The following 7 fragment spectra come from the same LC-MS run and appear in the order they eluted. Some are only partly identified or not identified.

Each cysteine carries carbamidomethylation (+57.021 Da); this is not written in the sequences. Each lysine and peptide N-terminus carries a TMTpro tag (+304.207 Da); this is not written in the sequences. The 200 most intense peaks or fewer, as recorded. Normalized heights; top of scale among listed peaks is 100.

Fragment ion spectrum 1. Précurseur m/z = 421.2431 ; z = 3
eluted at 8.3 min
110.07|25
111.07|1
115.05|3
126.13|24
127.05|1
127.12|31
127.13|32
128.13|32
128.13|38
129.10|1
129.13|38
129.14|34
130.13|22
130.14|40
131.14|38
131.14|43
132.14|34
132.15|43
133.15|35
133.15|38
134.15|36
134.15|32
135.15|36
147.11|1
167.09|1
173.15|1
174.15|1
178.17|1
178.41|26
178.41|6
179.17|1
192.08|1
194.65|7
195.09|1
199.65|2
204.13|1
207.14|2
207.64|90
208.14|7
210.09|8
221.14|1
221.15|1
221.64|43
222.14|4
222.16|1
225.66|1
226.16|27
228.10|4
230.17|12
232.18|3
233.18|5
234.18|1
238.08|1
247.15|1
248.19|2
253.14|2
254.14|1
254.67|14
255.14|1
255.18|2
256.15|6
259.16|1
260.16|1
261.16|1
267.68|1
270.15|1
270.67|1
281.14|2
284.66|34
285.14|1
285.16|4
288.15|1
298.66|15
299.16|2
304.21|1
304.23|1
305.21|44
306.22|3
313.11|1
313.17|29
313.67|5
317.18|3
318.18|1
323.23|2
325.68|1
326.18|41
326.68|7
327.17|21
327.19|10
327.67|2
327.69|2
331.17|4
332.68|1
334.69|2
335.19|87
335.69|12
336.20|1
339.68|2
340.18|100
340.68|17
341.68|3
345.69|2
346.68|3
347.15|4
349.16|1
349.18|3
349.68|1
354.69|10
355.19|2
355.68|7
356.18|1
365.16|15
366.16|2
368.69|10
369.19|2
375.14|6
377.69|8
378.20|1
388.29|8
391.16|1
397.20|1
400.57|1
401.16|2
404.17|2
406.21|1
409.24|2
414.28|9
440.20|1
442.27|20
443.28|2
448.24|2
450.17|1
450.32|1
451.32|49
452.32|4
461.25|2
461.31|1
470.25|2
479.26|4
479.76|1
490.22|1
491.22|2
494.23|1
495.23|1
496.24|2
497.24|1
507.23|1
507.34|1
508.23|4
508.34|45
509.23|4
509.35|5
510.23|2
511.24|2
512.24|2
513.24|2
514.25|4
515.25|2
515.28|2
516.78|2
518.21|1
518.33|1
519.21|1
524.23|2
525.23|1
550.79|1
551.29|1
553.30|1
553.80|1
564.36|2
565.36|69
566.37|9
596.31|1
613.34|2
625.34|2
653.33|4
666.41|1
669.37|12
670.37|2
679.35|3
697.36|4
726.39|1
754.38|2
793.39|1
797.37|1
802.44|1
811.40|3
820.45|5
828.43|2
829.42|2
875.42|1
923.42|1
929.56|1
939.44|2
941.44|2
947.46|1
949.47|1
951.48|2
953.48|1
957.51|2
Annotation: 110.07 -> imm. H; 111.07 -> imm. H isotope; 115.05 -> int(GG); 126.13 -> reporter ion; 127.12 -> reporter ion; 127.13 -> reporter ion; 128.13 -> reporter ion; 128.13 -> reporter ion; 129.13 -> reporter ion; 129.14 -> reporter ion; 130.13 -> reporter ion; 130.14 -> reporter ion; 131.14 -> reporter ion; 131.14 -> reporter ion; 132.14 -> reporter ion; 132.15 -> reporter ion; 133.15 -> reporter ion; 133.15 -> reporter ion; 134.15 -> reporter ion; 134.15 -> reporter ion; 135.15 -> reporter ion; 221.64 -> b1++; 222.14 -> b1++ isotope; 226.16 -> y1++; 254.67 -> y2++; 255.18 -> y2++ isotope; 270.15 -> b2++; 298.66 -> b3++; 299.16 -> b3++ isotope; 305.21 -> tag ion; 306.22 -> tag ion isotope; 313.11 -> int(N(-17.03)GTG); 340.18 -> b4-H2O++; 340.68 -> b4-H2O++ isotope; 349.18 -> b4++; 349.68 -> b4++ isotope; 368.69 -> b5-H2O++; 369.19 -> b5-H2O++ isotope; 377.69 -> b5++; 378.20 -> b5++ isotope; 397.20 -> b6-H2O++; 406.21 -> b6++; 414.28 -> a1; 442.27 -> b1; 443.28 -> b1 isotope; 451.32 -> y1; 452.32 -> y1 isotope; 508.34 -> y2; 509.35 -> y2 isotope; 565.36 -> y3; 566.37 -> y3 isotope; 596.31 -> b3; 666.41 -> y4; 669.37 -> a4; 670.37 -> a4 isotope; 679.35 -> b4-H2O; 697.36 -> b4; 726.39 -> a5; 754.38 -> b5; 793.39 -> b6-H2O; 802.44 -> y6-H2O; 811.40 -> b6; 820.45 -> y6
Hits: {"HN(-17.03)GTGGK": 0.30}

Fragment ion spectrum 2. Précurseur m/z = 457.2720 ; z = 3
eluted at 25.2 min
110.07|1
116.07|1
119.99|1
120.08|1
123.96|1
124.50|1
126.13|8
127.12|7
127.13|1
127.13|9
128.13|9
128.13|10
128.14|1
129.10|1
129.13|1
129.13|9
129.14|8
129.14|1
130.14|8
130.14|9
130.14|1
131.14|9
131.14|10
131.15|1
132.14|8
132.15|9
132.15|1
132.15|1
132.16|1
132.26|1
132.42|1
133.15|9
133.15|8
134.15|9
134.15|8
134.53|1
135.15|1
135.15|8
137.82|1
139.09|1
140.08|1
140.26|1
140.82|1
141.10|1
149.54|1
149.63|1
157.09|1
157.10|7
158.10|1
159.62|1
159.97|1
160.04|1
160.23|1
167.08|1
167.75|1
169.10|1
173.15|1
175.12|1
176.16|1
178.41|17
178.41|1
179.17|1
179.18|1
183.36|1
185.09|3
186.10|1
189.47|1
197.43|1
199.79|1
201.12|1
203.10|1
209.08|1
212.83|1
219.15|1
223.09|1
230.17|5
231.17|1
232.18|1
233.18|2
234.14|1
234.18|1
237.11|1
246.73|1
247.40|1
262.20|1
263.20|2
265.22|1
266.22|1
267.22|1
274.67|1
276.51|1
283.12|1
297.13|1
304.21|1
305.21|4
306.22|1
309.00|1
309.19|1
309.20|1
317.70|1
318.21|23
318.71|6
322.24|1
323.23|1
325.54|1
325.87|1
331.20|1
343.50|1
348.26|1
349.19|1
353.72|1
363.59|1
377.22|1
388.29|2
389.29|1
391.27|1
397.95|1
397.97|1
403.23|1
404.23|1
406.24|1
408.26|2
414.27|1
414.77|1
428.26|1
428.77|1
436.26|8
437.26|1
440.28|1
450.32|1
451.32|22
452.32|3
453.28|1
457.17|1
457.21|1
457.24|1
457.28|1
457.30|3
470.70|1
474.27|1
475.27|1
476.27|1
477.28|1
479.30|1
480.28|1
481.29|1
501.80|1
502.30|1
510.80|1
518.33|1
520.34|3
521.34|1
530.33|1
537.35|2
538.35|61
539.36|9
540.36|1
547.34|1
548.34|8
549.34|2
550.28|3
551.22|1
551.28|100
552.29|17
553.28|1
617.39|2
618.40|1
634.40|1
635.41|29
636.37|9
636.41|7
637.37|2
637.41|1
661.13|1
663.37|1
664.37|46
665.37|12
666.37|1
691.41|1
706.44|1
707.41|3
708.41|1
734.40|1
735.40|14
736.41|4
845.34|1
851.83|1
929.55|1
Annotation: 126.13 -> reporter ion; 127.12 -> reporter ion; 127.13 -> reporter ion; 127.13 -> reporter ion; 128.13 -> reporter ion; 128.13 -> reporter ion; 128.14 -> reporter ion; 129.13 -> reporter ion; 129.13 -> reporter ion; 129.14 -> reporter ion; 129.14 -> reporter ion; 130.14 -> reporter ion; 130.14 -> reporter ion; 130.14 -> reporter ion; 131.14 -> reporter ion; 131.14 -> reporter ion; 131.15 -> reporter ion; 132.14 -> reporter ion; 132.15 -> reporter ion; 132.15 -> reporter ion; 132.15 -> reporter ion; 133.15 -> reporter ion; 133.15 -> reporter ion; 134.15 -> reporter ion; 134.15 -> reporter ion; 135.15 -> reporter ion; 135.15 -> reporter ion; 141.10 -> int(AP-CO); 157.10 -> int(PS-CO); 158.10 -> int(PS-CO) isotope; 167.08 -> int(PS-H2O); 169.10 -> int(AP); 185.09 -> int(PS); 186.10 -> int(PS) isotope; 305.21 -> tag ion; 306.22 -> tag ion isotope; 309.20 -> y3-H2O++; 318.21 -> y3++; 318.71 -> y3++ isotope; 353.72 -> y4++; 408.26 -> a1; 436.26 -> b1; 437.26 -> b1 isotope; 451.32 -> y1; 452.32 -> y1 isotope; 457.28 -> precursor+++; 520.34 -> y2-H2O; 521.34 -> y2-H2O isotope; 538.35 -> y2; 539.36 -> y2 isotope; 540.36 -> y2 2nd isotope; 551.28 -> b2; 552.29 -> b2 isotope; 617.39 -> y3-H2O; 618.40 -> y3-H2O isotope; 635.41 -> y3; 636.37 -> a3; 636.41 -> y3 isotope; 637.37 -> a3 isotope; 637.41 -> y3 2nd isotope; 664.37 -> b3; 665.37 -> b3 isotope; 666.37 -> b3 2nd isotope; 706.44 -> y4; 707.41 -> a4; 708.41 -> a4 isotope; 735.40 -> b4; 736.41 -> b4 isotope
Hits: {"MDLAPSK": 0.99}

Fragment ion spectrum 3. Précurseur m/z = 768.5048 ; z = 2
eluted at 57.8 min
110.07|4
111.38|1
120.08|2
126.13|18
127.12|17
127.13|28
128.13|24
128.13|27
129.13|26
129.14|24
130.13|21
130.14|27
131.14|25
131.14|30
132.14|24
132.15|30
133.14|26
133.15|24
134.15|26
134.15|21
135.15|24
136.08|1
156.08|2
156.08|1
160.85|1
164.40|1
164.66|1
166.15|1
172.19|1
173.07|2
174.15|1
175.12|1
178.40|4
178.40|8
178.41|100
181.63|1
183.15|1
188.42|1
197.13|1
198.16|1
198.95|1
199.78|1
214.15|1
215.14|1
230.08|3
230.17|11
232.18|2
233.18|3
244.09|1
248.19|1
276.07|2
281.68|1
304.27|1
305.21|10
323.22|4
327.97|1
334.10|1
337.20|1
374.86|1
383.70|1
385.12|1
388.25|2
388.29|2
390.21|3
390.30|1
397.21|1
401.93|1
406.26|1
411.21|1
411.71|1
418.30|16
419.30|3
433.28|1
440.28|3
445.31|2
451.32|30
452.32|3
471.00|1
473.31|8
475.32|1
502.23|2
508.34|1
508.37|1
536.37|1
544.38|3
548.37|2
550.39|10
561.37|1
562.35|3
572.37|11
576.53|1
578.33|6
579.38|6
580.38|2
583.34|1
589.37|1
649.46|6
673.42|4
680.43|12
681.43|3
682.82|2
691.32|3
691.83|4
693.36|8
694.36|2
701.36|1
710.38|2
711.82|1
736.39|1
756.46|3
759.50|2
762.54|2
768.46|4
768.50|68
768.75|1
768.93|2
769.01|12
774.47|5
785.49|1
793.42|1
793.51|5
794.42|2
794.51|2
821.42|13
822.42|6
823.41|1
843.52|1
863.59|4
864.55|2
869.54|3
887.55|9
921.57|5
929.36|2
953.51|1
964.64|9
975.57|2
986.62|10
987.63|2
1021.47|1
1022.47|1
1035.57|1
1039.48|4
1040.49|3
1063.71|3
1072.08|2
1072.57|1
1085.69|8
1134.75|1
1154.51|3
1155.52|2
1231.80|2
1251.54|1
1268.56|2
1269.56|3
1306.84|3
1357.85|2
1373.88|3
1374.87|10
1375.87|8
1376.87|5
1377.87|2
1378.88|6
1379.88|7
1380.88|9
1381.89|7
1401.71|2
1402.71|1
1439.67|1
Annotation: 126.13 -> reporter ion; 127.12 -> reporter ion; 127.13 -> reporter ion; 128.13 -> reporter ion; 128.13 -> reporter ion; 129.13 -> reporter ion; 129.14 -> reporter ion; 130.13 -> reporter ion; 130.14 -> reporter ion; 131.14 -> reporter ion; 131.14 -> reporter ion; 132.14 -> reporter ion; 132.15 -> reporter ion; 133.14 -> reporter ion; 133.15 -> reporter ion; 134.15 -> reporter ion; 134.15 -> reporter ion; 135.15 -> reporter ion; 305.21 -> tag ion; 445.31 -> a2; 451.32 -> y1; 452.32 -> y1 isotope; 473.31 -> b2; 544.38 -> a3; 550.39 -> y2; 572.37 -> b3; 649.46 -> y3; 673.42 -> b4; 756.46 -> b5-H2O; 759.50 -> precursor-H2O++; 762.54 -> y4; 768.50 -> precursor++; 769.01 -> precursor++ isotope; 774.47 -> b5; 863.59 -> y5; 869.54 -> b6-H2O; 887.55 -> b6; 964.64 -> y6; 986.62 -> b7; 987.63 -> b7 isotope; 1063.71 -> y7; 1085.69 -> b8; 1134.75 -> y8
Hits: {"PAVTTLVVK": 0.99}

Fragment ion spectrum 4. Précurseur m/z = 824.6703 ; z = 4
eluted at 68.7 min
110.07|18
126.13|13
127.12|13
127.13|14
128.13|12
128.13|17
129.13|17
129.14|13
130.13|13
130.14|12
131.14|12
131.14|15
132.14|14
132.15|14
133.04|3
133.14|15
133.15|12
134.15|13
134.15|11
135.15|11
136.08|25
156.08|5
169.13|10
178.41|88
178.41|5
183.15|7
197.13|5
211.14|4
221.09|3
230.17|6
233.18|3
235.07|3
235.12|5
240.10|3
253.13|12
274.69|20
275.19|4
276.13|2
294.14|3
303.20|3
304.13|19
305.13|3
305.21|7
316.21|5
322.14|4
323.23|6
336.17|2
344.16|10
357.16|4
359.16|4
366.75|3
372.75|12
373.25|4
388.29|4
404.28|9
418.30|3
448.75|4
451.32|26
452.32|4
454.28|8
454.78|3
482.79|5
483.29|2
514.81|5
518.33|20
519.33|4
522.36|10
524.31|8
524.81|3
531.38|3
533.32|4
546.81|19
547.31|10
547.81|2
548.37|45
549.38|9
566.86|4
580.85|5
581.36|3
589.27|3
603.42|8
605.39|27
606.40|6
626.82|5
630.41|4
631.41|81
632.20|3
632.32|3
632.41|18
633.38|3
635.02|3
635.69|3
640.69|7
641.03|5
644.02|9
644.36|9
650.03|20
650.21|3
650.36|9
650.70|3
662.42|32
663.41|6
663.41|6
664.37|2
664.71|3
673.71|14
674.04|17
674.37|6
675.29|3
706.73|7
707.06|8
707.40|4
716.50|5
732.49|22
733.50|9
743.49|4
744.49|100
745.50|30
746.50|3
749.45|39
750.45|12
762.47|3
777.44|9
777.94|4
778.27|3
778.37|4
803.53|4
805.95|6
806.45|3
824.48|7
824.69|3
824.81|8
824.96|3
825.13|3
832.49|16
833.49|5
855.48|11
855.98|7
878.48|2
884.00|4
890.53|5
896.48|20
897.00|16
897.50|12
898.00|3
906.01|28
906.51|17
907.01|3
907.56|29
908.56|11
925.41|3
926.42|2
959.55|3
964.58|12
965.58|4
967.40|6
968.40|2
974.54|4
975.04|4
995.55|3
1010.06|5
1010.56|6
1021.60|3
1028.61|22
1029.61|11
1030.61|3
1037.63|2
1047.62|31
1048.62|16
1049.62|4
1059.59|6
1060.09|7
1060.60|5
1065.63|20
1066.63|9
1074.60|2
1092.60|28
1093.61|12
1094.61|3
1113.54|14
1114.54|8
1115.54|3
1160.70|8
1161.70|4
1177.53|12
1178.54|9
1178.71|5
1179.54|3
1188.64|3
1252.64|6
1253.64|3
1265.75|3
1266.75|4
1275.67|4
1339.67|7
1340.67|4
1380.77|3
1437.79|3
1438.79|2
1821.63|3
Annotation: 126.13 -> reporter ion; 127.12 -> reporter ion; 127.13 -> reporter ion; 128.13 -> reporter ion; 128.13 -> reporter ion; 129.13 -> reporter ion; 129.14 -> reporter ion; 130.13 -> reporter ion; 130.14 -> reporter ion; 131.14 -> reporter ion; 131.14 -> reporter ion; 132.14 -> reporter ion; 132.15 -> reporter ion; 133.04 -> imm. C(cam); 133.14 -> reporter ion; 133.15 -> reporter ion; 134.15 -> reporter ion; 134.15 -> reporter ion; 135.15 -> reporter ion; 136.08 -> imm. Y; 169.13 -> int(PV-CO); 197.13 -> int(PV); 221.09 -> int(YG); 235.07 -> int(M(+15.99)S); 274.69 -> y2++; 275.19 -> y2++ isotope; 303.20 -> y3++; 304.13 -> int(YGT-H2O); 305.13 -> int(YGT-H2O) isotope; 305.21 -> tag ion; 322.14 -> int(YGT); 344.16 -> int(PVM(+15.99)); 357.16 -> int(CPV); 359.16 -> int(TEQ); 404.28 -> b1; 448.75 -> y6++; 451.32 -> y1; 452.32 -> y1 isotope; 514.81 -> y8-CH4SO++; 518.33 -> b2; 519.33 -> b2 isotope; 546.81 -> y8++; 547.31 -> y8++ isotope; 547.81 -> y8++ 2nd isotope; 548.37 -> y2; 549.38 -> y2 isotope; 603.42 -> a3; 605.39 -> y3; 606.40 -> y3 isotope; 626.82 -> y9++; 631.41 -> b3; 632.41 -> b3 isotope; 662.42 -> y4; 663.41 -> y4 isotope; 716.50 -> a4; 744.49 -> b4; 745.50 -> b4 isotope; 746.50 -> b4 2nd isotope; 749.45 -> y5; 750.45 -> y5 isotope; 832.49 -> y6-CH4SO; 833.49 -> y6-CH4SO isotope; 878.48 -> y6-H2O; 890.53 -> b5-NH3; 896.48 -> y6; 897.50 -> y6 isotope; 907.56 -> b5; 908.56 -> b5 isotope; 964.58 -> b6; 965.58 -> b6 isotope; 995.55 -> y7; 1028.61 -> y8-CH4SO; 1029.61 -> y8-CH4SO isotope; 1030.61 -> y8-CH4SO 2nd isotope; 1037.63 -> a7; 1047.62 -> b7-H2O; 1048.62 -> b7-H2O isotope; 1049.62 -> b7-H2O 2nd isotope; 1065.63 -> b7; 1066.63 -> b7 isotope; 1074.60 -> y8-H2O; 1092.60 -> y8; 1093.61 -> y8 isotope; 1094.61 -> y8 2nd isotope; 1160.70 -> b8-H2O; 1161.70 -> b8-H2O isotope; 1178.71 -> b8; 1188.64 -> y9-CH4SO; 1252.64 -> y9; 1253.64 -> y9 isotope; 1265.75 -> b9; 1266.75 -> b9 isotope; 1275.67 -> y10-CH4SO; 1339.67 -> y10; 1340.67 -> y10 isotope; 1380.77 -> b10; 1437.79 -> b11; 1438.79 -> b11 isotope
Hits: {"VNLIYGTISDGCTEQSCPVM(+15.99)SGGPK at M+1": 0.90}

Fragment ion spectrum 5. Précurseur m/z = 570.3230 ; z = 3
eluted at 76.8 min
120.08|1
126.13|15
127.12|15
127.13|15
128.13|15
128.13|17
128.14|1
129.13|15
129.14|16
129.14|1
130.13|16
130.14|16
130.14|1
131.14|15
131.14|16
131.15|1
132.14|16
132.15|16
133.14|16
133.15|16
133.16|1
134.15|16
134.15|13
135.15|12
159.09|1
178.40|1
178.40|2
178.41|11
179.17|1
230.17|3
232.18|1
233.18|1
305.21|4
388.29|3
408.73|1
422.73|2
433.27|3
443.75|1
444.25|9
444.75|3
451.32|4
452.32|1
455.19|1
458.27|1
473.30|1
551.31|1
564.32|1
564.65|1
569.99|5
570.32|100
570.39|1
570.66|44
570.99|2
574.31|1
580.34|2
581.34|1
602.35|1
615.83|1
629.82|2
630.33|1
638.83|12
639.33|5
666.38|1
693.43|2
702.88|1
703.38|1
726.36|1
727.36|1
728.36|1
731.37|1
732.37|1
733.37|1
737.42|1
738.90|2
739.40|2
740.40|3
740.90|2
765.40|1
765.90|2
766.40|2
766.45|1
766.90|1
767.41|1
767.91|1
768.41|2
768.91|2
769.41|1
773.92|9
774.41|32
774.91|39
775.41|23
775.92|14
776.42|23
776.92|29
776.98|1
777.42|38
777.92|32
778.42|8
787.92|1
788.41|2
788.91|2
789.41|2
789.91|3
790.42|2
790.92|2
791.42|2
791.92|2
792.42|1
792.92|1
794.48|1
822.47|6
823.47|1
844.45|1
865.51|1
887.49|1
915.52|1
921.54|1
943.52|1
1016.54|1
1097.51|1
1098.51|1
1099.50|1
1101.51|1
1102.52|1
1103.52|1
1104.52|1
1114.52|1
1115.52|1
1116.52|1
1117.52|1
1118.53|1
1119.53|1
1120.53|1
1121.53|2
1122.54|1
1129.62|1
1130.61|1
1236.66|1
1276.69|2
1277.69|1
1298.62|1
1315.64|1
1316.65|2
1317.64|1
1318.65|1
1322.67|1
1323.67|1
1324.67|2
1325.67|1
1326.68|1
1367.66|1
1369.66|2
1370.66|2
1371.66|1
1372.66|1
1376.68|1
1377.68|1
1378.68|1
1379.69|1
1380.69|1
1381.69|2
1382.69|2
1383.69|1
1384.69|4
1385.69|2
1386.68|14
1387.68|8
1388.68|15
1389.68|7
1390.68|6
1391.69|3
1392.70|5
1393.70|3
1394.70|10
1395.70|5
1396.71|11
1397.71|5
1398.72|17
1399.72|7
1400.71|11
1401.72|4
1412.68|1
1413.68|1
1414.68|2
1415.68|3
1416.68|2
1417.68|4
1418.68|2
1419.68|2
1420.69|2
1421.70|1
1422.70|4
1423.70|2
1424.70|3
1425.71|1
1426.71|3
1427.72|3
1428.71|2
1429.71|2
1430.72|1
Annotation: 120.08 -> imm. F; 126.13 -> reporter ion; 127.12 -> reporter ion; 127.13 -> reporter ion; 128.13 -> reporter ion; 128.13 -> reporter ion; 128.14 -> reporter ion; 129.13 -> reporter ion; 129.14 -> reporter ion; 129.14 -> reporter ion; 130.13 -> reporter ion; 130.14 -> reporter ion; 130.14 -> reporter ion; 131.14 -> reporter ion; 131.14 -> reporter ion; 131.15 -> reporter ion; 132.14 -> reporter ion; 132.15 -> reporter ion; 133.14 -> reporter ion; 133.15 -> reporter ion; 133.16 -> reporter ion; 134.15 -> reporter ion; 134.15 -> reporter ion; 135.15 -> reporter ion; 159.09 -> imm. W; 305.21 -> tag ion; 433.27 -> b1; 444.25 -> y4++; 444.75 -> y4++ isotope; 451.32 -> y1; 452.32 -> y1 isotope; 564.32 -> precursor-H2O+++; 570.32 -> precursor+++; 570.66 -> precursor+++ isotope; 570.99 -> precursor+++ 2nd isotope; 580.34 -> b2; 581.34 -> b2 isotope; 602.35 -> y2; 693.43 -> b3; 794.48 -> a4; 822.47 -> b4; 823.47 -> b4 isotope; 887.49 -> y4; 921.54 -> b5; 1016.54 -> y5; 1129.62 -> y6; 1130.61 -> y6 isotope; 1276.69 -> y7; 1277.69 -> y7 isotope
Hits: {"QFLEVWEK with a sodium ion in place of a proton (+21.982 Da) (unlocalised)": 0.40}

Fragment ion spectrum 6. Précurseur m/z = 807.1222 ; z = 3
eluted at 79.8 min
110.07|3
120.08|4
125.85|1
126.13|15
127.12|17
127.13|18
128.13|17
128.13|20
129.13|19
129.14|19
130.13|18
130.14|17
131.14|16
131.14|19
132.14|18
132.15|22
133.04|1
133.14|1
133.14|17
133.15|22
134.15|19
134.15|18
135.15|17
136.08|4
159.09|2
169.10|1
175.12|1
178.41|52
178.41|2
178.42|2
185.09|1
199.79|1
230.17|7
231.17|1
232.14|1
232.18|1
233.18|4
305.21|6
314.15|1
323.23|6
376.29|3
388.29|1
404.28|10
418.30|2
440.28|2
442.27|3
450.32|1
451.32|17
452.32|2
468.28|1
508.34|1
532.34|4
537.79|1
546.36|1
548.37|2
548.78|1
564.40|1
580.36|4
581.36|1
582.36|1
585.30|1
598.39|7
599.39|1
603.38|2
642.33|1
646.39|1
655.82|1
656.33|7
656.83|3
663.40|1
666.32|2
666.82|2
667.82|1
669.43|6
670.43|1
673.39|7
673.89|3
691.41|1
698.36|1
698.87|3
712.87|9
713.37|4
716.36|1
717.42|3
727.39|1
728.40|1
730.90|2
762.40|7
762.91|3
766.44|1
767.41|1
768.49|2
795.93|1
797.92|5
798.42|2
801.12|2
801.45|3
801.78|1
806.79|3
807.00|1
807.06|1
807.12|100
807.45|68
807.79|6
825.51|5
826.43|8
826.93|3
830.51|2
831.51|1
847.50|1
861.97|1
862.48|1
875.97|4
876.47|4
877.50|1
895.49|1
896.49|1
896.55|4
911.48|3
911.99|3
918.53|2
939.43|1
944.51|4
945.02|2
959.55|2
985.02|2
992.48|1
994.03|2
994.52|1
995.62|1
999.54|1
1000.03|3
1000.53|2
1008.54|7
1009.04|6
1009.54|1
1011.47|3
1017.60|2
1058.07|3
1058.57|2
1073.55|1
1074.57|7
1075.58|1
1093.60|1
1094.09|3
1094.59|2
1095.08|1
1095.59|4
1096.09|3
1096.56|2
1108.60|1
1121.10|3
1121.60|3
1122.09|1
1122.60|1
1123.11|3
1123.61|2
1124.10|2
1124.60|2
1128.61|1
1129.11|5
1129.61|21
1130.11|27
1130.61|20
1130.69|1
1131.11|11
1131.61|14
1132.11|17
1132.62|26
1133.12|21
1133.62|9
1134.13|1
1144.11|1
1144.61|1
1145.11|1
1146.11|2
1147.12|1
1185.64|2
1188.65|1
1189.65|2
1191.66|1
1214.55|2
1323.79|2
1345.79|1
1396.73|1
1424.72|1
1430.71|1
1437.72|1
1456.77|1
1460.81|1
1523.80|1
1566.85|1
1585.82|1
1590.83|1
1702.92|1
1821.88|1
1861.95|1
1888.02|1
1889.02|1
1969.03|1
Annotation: no assignments
Hits: no confident match

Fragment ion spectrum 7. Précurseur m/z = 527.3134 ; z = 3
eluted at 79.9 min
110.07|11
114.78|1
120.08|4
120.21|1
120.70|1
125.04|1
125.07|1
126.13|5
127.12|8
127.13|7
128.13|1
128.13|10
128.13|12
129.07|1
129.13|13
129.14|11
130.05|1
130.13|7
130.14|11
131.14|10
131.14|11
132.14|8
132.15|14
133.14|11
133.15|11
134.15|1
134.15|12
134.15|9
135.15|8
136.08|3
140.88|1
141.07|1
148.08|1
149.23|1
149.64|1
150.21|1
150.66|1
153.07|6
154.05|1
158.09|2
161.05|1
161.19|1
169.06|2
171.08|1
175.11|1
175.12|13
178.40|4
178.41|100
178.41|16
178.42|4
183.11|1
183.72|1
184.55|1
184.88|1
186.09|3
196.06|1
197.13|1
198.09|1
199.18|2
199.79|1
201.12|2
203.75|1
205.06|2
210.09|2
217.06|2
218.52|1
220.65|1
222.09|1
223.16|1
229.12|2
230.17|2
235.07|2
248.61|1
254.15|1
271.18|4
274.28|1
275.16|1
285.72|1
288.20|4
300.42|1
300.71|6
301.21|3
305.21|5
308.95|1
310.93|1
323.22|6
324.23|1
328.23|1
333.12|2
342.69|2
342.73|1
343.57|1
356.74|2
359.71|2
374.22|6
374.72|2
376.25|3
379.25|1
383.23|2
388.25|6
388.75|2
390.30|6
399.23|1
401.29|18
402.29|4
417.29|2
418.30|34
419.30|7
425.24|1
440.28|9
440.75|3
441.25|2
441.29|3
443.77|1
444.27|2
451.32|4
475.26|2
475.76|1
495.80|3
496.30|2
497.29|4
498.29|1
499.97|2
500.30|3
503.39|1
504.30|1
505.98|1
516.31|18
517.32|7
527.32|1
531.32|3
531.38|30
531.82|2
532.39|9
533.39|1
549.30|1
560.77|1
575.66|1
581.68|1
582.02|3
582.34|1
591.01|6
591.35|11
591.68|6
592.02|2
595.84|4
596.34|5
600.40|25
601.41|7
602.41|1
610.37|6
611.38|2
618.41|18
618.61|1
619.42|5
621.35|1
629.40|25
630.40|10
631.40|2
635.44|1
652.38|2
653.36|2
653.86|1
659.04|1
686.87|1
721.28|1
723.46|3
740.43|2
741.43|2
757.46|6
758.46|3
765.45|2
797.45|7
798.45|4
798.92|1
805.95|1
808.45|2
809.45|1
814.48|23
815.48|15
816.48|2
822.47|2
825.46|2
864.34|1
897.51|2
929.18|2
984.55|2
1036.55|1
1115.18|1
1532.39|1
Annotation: 126.13 -> reporter ion; 127.12 -> reporter ion; 127.13 -> reporter ion; 128.13 -> reporter ion; 128.13 -> reporter ion; 128.13 -> reporter ion; 129.13 -> reporter ion; 129.14 -> reporter ion; 130.13 -> reporter ion; 130.14 -> reporter ion; 131.14 -> reporter ion; 131.14 -> reporter ion; 132.14 -> reporter ion; 132.15 -> reporter ion; 133.14 -> reporter ion; 133.15 -> reporter ion; 134.15 -> reporter ion; 134.15 -> reporter ion; 134.15 -> reporter ion; 135.15 -> reporter ion; 158.09 -> y1-NH3; 175.12 -> y1; 183.11 -> int(LS-H2O); 186.09 -> int(GQ); 201.12 -> int(LS); 205.06 -> int(M(+15.99)G); 217.06 -> int(SM(+15.99)-H2O); 229.12 -> int(LD); 235.07 -> int(SM(+15.99)); 271.18 -> y2-NH3; 288.20 -> y2; 305.21 -> tag ion; 333.12 -> int(M(+15.99)GQ); 390.30 -> a1; 399.23 -> y7-NH3++; 401.29 -> y3; 402.29 -> y3 isotope; 418.30 -> b1; 419.30 -> b1 isotope; 503.39 -> a2; 516.31 -> y4; 517.32 -> y4 isotope; 531.38 -> b2; 532.39 -> b2 isotope; 533.39 -> b2 2nd isotope; 600.40 -> b3-H2O; 601.41 -> b3-H2O isotope; 602.41 -> b3-H2O 2nd isotope; 618.41 -> b3; 619.42 -> b3 isotope; 629.40 -> y5; 630.40 -> y5 isotope; 631.40 -> y5 2nd isotope; 740.43 -> y6-NH3; 741.43 -> y6-NH3 isotope; 757.46 -> y6; 758.46 -> y6 isotope; 765.45 -> b4; 797.45 -> y7-NH3; 798.45 -> y7-NH3 isotope; 814.48 -> y7; 815.48 -> y7 isotope; 816.48 -> y7 2nd isotope; 822.47 -> b5; 897.51 -> y8-CH4SO; 984.55 -> y9-CH4SO
Hits: {"LLSM(+15.99)GQLDLLR at M+1": 0.99}

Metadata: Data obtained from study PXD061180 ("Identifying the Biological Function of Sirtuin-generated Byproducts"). Derived from Homo sapiens. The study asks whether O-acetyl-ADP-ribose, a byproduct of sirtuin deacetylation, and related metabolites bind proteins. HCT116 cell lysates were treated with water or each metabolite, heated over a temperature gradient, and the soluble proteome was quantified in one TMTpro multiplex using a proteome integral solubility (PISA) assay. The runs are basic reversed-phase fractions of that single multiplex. The sample: strain: HCT116; material: cell lysate; extract: soluble fraction after 48-58 °C heat gradient; multiplexed treatments: water control, O-acetyl-ADP-ribose, ADP-ribose, nicotinamide, NAD, AMP (1 mM each). Digestion enzyme: trypsin. Precursors were fragmented using HCD; instrument: Orbitrap Fusion Lumos.